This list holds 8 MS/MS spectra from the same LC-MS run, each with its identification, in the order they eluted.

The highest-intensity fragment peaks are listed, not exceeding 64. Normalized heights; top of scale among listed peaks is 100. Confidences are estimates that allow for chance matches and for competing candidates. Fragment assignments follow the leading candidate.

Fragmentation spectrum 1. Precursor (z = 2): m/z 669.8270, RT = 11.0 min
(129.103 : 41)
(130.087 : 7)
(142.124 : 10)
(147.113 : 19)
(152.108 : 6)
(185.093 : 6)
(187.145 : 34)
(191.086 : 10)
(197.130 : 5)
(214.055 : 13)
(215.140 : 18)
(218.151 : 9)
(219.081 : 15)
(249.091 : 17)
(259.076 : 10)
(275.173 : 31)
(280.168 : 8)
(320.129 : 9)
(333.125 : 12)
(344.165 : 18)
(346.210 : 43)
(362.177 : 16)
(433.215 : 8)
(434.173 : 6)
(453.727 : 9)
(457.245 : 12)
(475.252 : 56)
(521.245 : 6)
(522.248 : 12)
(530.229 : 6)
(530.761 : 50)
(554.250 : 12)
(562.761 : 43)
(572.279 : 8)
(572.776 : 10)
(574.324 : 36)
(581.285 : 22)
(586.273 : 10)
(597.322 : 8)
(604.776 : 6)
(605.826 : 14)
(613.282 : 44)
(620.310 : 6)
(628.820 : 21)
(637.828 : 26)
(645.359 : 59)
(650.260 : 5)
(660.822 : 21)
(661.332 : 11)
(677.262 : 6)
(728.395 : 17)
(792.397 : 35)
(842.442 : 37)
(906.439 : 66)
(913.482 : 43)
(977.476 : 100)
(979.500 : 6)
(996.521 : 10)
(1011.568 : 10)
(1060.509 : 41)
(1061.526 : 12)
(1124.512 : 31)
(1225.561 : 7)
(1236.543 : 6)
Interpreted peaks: {"147.113": "y1 +K", "218.151": "y2 +A", "275.173": "y3 +G", "346.210": "y4 +A", "475.252": "y5 +E", "574.324": "y6 +V", "645.359": "y7 +A", "792.397": "y8 +M(+15.99)", "906.439": "y9 +N", "453.727": "y9++", "977.476": "y10 +A", "1124.512": "y11 +M(+15.99)", "562.761": "y11++", "1225.561": "y12 +T", "613.282": "y12++", "215.140": "b2 +LT", "362.177": "b3 +M(+15.99)", "433.215": "b4 +A", "129.103": "y1-H2O", "130.087": "y1-NH3", "457.245": "y5-H2O", "728.395": "y8-CH4SO", "842.442": "y9-CH4SO", "913.482": "y10-CH4SO", "1060.509": "y11-CH4SO", "530.761": "y11-CH4SO++", "554.250": "y11-NH3++", "581.285": "y12-CH4SO++", "604.776": "y12-NH3++", "197.130": "b2-H2O", "344.165": "b3-H2O", "530.229": "b5-NH3", "677.262": "b6-NH3", "187.145": "a2", "637.828": "precursor-CH4SO++", "660.822": "precursor-H2O++", "191.086": "internal M(+15.99)A-CO", "219.081": "internal M(+15.99)A", "249.091": "internal TM(+15.99)", "320.129": "internal TM(+15.99)A", "333.125": "internal M(+15.99)AN", "434.173": "internal TM(+15.99)AN"}
Call: LTM(+15.99)ANM(+15.99)AVEAGAK
Confidence: 99%
Chemical formula: C54H95N15O20S2 | Calculated mass: 1337.6319 Da | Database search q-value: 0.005 | Residues the ladder does not order: none

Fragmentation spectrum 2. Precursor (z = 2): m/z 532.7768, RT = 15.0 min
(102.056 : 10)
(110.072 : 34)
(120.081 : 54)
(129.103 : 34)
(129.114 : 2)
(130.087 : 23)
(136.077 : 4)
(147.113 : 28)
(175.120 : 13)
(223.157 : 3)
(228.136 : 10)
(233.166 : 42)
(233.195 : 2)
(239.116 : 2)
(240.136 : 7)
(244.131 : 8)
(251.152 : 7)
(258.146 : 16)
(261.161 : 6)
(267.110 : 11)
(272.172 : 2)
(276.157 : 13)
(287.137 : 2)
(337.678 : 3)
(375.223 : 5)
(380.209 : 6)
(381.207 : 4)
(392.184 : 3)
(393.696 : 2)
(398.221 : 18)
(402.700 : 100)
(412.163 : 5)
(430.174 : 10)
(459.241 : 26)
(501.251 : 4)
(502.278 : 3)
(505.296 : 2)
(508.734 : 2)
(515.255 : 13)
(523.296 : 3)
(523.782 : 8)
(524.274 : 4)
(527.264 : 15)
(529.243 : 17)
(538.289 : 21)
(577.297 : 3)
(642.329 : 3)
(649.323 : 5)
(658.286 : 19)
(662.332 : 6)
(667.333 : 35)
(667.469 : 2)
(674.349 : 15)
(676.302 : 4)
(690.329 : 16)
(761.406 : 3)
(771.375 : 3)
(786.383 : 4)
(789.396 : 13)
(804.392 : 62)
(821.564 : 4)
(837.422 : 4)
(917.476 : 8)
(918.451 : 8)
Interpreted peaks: {"147.113": "y1 +K", "276.157": "y2 +E", "375.223": "y3 +V", "538.289": "y4 +Y", "667.333": "y5 +E", "804.392": "y6 +H", "402.700": "y6++", "917.476": "y7 +L", "459.241": "y7++", "261.161": "b2 +FL", "398.221": "b3 +H", "527.264": "b4 +E", "690.329": "b5 +Y", "789.396": "b6 +V", "129.103": "y1-H2O", "130.087": "y1-NH3", "258.146": "y2-H2O", "649.323": "y5-H2O", "786.383": "y6-H2O", "393.696": "y6-H2O++", "380.209": "b3-H2O", "233.166": "a2", "662.332": "a5", "761.406": "a6", "223.157": "internal LH-CO", "239.116": "internal HE-CO", "251.152": "internal LH", "267.110": "internal HE", "392.184": "internal EYV", "412.163": "internal HEY-H2O", "430.174": "internal HEY", "529.243": "internal HEYV", "102.056": "imm. E", "110.072": "imm. H", "120.081": "imm. F", "136.077": "imm. Y"}
Call: FLHEYVEK
Confidence: 99%
Chemical formula: C51H73N11O14 | Calculated mass: 1063.5338 Da | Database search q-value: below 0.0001 | Residues the ladder does not order: none

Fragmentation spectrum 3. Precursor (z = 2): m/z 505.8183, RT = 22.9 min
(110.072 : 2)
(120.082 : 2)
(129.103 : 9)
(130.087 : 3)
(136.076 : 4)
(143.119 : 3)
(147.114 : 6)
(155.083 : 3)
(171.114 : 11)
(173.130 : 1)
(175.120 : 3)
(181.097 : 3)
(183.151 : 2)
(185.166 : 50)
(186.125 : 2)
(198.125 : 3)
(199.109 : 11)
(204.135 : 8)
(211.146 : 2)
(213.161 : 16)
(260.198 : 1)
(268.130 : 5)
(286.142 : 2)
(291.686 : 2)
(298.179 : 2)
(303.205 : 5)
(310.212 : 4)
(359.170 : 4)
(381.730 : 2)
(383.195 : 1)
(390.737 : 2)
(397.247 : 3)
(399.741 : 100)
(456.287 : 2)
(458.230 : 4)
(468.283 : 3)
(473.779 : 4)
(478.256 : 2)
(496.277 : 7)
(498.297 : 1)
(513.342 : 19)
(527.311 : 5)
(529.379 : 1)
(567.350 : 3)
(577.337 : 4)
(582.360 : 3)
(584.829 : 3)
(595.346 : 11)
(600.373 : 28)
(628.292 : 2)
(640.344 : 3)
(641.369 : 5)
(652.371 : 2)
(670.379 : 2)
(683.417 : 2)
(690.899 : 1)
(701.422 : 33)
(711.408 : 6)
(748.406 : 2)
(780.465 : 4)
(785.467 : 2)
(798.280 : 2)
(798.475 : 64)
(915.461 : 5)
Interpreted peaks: {"147.114": "y1 +K", "204.135": "y2 +G", "303.205": "y3 +V", "513.342": "y5 +PL", "600.373": "y6 +S", "701.422": "y7 +T", "798.475": "y8 +P", "399.741": "y8++", "456.287": "y9++ +L", "213.161": "b2 +VL", "310.212": "b3 +P", "498.297": "b5 +TS", "595.346": "b6 +P", "129.103": "y1-H2O", "130.087": "y1-NH3", "186.125": "y2-H2O", "582.360": "y6-H2O", "291.686": "y6-H2O++", "683.417": "y7-H2O", "780.465": "y8-H2O", "390.737": "y8-H2O++", "577.337": "b6-H2O", "185.166": "a2", "567.350": "a6", "171.114": "internal PT-CO", "181.097": "internal PT-H2O", "183.151": "internal LP-CO", "199.109": "internal PT", "211.146": "internal LP", "268.130": "internal PTS-H2O", "286.142": "internal PTS", "298.179": "internal SPL", "383.195": "internal PTSP", "397.247": "internal SPLV", "496.277": "internal PTSPL"}
Call: VLPTSPLVGK
Confidence: 99%
Chemical formula: C47H83N11O13 | Calculated mass: 1009.6172 Da | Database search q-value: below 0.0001 | Residues the ladder does not order: none

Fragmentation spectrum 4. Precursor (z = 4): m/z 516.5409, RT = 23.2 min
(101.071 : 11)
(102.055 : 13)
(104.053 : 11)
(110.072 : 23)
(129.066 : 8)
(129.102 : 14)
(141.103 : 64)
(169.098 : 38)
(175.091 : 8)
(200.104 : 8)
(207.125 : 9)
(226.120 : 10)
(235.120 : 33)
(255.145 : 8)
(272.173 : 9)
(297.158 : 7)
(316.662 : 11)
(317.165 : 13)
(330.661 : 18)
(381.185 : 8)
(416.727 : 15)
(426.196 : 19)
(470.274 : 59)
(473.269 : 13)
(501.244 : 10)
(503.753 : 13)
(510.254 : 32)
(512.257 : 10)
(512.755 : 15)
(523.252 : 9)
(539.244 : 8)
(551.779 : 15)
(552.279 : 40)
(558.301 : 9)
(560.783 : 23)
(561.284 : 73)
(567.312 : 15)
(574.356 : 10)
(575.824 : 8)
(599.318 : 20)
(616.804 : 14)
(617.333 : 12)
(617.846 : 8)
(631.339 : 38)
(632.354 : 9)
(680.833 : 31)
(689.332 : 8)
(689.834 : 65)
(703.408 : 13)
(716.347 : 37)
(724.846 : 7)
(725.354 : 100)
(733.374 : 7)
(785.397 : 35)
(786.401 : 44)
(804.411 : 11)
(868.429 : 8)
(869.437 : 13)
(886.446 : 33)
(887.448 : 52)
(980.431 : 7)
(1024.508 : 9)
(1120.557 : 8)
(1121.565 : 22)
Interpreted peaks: {"574.356": "y5", "703.408": "y6 +E", "416.727": "b6++", "473.269": "b7++ +I", "567.312": "b9++ +TS", "631.339": "b10++ +Q", "129.102": "y1-H2O", "558.301": "b9-H2O++", "886.446": "b15-NH3++", "101.071": "imm. Q", "102.055": "imm. E"}
Call: RREYINITSQVEEAVKK
Confidence: 90%
Chemical formula: C89H151N27O29 | Calculated mass: 2062.1171 Da | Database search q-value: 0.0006 | Residues the ladder does not order: R1-N6, T8-S9, E13-K17

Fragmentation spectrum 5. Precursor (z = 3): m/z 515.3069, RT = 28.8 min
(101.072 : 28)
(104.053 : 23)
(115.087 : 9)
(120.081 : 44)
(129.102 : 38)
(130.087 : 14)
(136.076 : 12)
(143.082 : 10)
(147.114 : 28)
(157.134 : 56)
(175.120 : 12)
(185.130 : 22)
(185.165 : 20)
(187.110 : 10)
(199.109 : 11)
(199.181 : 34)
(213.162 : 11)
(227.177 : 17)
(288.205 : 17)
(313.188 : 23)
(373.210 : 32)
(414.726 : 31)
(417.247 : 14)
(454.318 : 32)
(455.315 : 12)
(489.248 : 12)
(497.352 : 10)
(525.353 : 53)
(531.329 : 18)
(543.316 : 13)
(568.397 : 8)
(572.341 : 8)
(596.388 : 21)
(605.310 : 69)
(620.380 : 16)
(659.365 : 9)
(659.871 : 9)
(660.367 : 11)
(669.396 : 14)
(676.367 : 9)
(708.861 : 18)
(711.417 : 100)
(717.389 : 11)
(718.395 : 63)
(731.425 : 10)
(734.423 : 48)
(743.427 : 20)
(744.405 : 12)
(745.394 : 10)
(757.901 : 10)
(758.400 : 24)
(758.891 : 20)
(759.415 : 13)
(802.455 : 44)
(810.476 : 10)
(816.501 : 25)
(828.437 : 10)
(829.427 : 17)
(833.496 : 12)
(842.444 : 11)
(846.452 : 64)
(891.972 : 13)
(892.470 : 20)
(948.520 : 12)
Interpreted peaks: {"147.114": "y1 +K", "620.380": "y5", "734.423": "y6 +N", "833.496": "y7 +V", "417.247": "y7++", "948.520": "y8 +D", "454.318": "b4", "525.353": "b5 +A", "596.388": "b6 +A", "711.417": "b7 +D", "810.476": "b8 +V", "129.102": "y1-H2O", "130.087": "y1-NH3", "717.389": "y6-NH3", "568.397": "a6", "489.248": "internal VNFQ", "101.072": "imm. Q", "120.081": "imm. F"}
Call: RALLAADVNFQVVK
Confidence: 99%
Chemical formula: C70H118N20O19 | Calculated mass: 1542.8882 Da | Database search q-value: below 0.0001 | Residues the ladder does not order: R1-L4, F10-V13
Looks chimeric with: AIQLGMELR, charge 2, m/z 515.79; its peaks: y1 175.120, b2 185.130, y2 288.205, b3 313.188, y5 605.310, y6 718.395, y7 846.452

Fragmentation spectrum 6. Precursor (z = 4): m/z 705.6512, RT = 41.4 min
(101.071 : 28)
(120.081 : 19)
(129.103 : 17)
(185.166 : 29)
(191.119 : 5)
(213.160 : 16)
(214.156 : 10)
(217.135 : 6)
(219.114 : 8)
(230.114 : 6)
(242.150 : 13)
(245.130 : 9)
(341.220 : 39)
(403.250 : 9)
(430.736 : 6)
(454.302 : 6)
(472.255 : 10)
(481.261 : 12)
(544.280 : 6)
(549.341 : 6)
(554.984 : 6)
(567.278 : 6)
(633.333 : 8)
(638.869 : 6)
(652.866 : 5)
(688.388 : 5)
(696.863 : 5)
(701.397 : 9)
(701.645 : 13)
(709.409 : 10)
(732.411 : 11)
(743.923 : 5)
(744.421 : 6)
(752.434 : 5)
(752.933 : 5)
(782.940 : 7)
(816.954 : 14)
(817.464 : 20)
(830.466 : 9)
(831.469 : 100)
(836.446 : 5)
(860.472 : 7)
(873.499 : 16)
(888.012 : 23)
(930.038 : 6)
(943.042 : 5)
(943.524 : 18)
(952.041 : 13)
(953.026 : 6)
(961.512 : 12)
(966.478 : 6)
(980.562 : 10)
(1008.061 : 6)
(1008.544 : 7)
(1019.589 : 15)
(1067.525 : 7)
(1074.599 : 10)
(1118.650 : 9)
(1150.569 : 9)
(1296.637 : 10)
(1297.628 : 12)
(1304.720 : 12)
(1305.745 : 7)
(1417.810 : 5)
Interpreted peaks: {"549.341": "y5", "403.250": "y8++ +GAK", "638.869": "y12++", "752.434": "y14++ +QV", "816.954": "y15++ +E", "873.499": "y16++ +L", "930.038": "y17++ +L", "980.562": "y18++ +T", "633.333": "b5", "732.411": "b6 +V", "860.472": "b7 +Q", "430.736": "b7++", "961.512": "b8 +T", "481.261": "b8++", "1074.599": "b9 +L", "129.103": "y1-H2O", "743.923": "y14-NH3++", "472.255": "b8-H2O++", "701.397": "precursor-NH3++++", "101.071": "imm. Q", "120.081": "imm. F", "701.645": "precursor-NH3++++ isotope", "744.421": "y14-NH3++ isotope", "752.933": "y14++ isotope"}
Call: LARYEVQTLLEQVKDLDGAKFLAAK
Confidence: 90%
Chemical formula: C128H211N33O38 | Calculated mass: 2818.5593 Da | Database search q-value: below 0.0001 | Residues the ladder does not order: L1-E5, Q12-V13, K14-D17, G18-K20, F21-K25
Looks chimeric with: VIQLPFLGEVTTTSLVNRK, charge 3, m/z 705.75; its peaks: b2 213.160, b3 341.220, b4 454.302, y9 1019.589, y10 1118.650, y12 1304.720, y13 1417.810

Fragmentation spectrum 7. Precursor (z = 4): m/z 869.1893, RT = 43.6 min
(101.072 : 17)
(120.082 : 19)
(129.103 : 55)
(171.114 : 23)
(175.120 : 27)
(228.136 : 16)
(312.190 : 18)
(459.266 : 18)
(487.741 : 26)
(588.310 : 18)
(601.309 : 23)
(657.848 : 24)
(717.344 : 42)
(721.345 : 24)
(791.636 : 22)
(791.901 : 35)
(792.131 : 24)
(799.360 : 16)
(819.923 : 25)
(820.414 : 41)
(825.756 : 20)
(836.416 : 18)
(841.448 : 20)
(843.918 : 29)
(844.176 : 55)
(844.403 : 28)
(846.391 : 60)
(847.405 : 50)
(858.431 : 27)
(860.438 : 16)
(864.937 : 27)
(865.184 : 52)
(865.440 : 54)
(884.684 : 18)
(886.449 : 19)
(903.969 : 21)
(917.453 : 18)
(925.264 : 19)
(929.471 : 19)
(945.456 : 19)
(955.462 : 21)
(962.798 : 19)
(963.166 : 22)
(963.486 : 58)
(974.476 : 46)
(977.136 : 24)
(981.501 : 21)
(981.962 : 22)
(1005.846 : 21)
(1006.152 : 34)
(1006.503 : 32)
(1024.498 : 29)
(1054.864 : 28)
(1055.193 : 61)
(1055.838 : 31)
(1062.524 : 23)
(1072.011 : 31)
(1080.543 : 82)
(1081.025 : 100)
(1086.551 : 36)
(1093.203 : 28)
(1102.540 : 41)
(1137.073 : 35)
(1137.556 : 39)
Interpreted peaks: {"175.120": "y1 +R", "717.344": "y5", "846.391": "y6 +E", "974.476": "y7 +K", "487.741": "y7++", "1102.540": "y8 +Q", "601.309": "y9++ +V", "657.848": "y10++ +I", "962.798": "y24+++", "1005.846": "y25+++ +E", "1054.864": "y26+++ +F", "312.190": "b3 +TPI", "459.266": "b4 +F", "588.310": "b5 +E", "955.462": "b8 +HTE", "1080.543": "b19++", "1137.073": "b20++ +I", "963.486": "b25+++", "819.923": "b14-H2O++", "820.414": "b14-NH3++", "1072.011": "b19-NH3++", "171.114": "a2", "864.937": "precursor-NH3++++", "101.072": "imm. Q", "120.082": "imm. F", "865.184": "precursor-NH3++++ isotope", "865.440": "precursor-NH3++++ 2nd isotope", "1055.193": "y26+++ isotope"}
Call: TPIFEHTELFERGVGETTDIVQKEMYTFR
Confidence: 90%
Chemical formula: C156H237N39O49S | Calculated mass: 3472.6973 Da | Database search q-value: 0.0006 | Residues the ladder does not order: T1-I3, H6-E8, L9-D19, Y26-F28

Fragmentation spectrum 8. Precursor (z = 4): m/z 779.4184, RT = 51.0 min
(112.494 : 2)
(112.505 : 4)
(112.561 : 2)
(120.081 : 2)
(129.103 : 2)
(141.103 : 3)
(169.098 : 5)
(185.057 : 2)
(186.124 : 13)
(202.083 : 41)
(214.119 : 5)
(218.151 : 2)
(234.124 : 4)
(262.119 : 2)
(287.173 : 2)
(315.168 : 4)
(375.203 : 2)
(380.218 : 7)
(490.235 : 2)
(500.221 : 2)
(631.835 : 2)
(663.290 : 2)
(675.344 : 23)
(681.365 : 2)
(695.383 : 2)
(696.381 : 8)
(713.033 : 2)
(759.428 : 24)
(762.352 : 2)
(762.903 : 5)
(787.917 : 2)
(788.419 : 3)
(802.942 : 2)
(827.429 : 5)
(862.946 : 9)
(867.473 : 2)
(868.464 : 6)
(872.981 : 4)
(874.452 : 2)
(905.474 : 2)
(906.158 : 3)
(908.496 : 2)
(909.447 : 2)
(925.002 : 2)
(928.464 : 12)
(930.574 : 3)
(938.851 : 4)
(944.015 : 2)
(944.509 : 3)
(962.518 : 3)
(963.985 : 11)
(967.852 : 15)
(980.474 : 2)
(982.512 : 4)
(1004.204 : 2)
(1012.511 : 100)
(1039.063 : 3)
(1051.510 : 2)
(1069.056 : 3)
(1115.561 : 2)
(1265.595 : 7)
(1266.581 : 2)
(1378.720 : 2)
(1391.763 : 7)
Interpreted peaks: {"218.151": "y2 +AK", "695.383": "y12++", "787.917": "y14++ +NA", "872.981": "y16++ +GI", "908.496": "y17++ +A", "944.015": "y18++ +A", "867.473": "y24+++", "938.851": "y26+++ +VD", "967.852": "y27+++ +S", "214.119": "b2 +NV", "1115.561": "b10", "129.103": "y1-H2O", "186.124": "a2", "120.081": "imm. F", "788.419": "y14++ isotope", "944.509": "y18++ isotope"}
Call: NVSVDIMREALAAGINAFGENRVQELVAK
Confidence: 90%
Chemical formula: C134H224N40O43S | Calculated mass: 3113.6292 Da | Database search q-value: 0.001 | Residues the ladder does not order: N1-V2, V4-D5, I6-A10, G14-I15, N16-A17, F18-V27, A28-K29

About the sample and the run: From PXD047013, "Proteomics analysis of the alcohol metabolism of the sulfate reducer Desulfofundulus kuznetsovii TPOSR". In terms of species, the sample is from Desulfofundulus sp. TPOSR. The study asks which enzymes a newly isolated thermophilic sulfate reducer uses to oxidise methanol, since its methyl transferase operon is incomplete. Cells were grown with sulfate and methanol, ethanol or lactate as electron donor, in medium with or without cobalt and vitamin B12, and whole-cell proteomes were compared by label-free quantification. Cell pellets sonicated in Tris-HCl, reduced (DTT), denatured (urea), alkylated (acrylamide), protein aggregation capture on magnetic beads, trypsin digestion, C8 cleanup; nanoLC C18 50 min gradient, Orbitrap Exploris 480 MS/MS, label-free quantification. Sample conditions: strain: TPOSR (DSM 110707); genome: GCF_011393055.1; material: cells; treatment: lactate (20 mM) as electron donor; time: mid-exponential phase. Peptides were produced with trypsin as the protease. Spectra from Orbitrap Exploris 480, fragmentation method HCD.